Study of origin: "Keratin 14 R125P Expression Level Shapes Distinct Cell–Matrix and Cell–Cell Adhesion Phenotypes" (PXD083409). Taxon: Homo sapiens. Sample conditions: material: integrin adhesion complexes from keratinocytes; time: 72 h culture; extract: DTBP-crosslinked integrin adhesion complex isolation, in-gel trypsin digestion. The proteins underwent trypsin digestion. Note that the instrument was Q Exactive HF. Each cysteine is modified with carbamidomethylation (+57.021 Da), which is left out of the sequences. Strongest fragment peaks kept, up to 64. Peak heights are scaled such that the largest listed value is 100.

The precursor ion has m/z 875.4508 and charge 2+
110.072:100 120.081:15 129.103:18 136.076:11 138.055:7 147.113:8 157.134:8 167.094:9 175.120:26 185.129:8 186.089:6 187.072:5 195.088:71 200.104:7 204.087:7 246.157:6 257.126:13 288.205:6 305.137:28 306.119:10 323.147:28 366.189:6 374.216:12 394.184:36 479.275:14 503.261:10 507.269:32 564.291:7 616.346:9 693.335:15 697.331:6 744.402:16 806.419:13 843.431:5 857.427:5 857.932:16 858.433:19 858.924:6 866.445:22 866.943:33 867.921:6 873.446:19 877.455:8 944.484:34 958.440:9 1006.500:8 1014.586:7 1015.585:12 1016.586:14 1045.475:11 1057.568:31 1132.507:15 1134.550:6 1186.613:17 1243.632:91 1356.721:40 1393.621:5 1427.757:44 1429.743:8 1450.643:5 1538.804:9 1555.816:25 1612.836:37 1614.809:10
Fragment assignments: 175.120 is y1 +R, 246.157 is y2 +A, 374.216 is y3 +Q, 503.261 is y4 +E, 616.346 is y5 +L, 744.402 is y6 +Q, 873.446 is y7 +E, 944.484 is y8 +A, 1057.568 is y9 +L, 1186.613 is y10 +E, 1243.632 is y11 +G, 1356.721 is y12 +L, 1427.757 is y13 +A, 1555.816 is y14 +Q, 1612.836 is y15 +G, 195.088 is b2 +HG, 323.147 is b3 +Q, 394.184 is b4 +A, 507.269 is b5 +L, 564.291 is b6 +G, 693.335 is b7 +E, 806.419 is b8 +L, 877.455 is b9 +A, 1006.500 is b10 +E, 1134.550 is b11 +Q, 305.137 is b3-H2O, 306.119 is b3-NH3, 167.094 is a2, 366.189 is a4, 479.275 is a5, 866.445 is parent-H2O^2, 866.943 is parent-NH3^2, 157.134 is AL-CO internal, 185.129 is AL internal, 186.089 is GQ internal, 187.072 is GE internal, 200.104 is QA internal, 257.126 is GQA internal, 110.072 is immonium H
Sequences that fit:
#1 HGQALGELAEQLEQAR - 0.99
Molecular formula: C73H120N24O26
Calculated mass: 1748.8806 Da
Share of listed intensity explained: 79%
Backbone bonds with an ion: 15 of 15
Precursor neutral mass: 1748.887 Da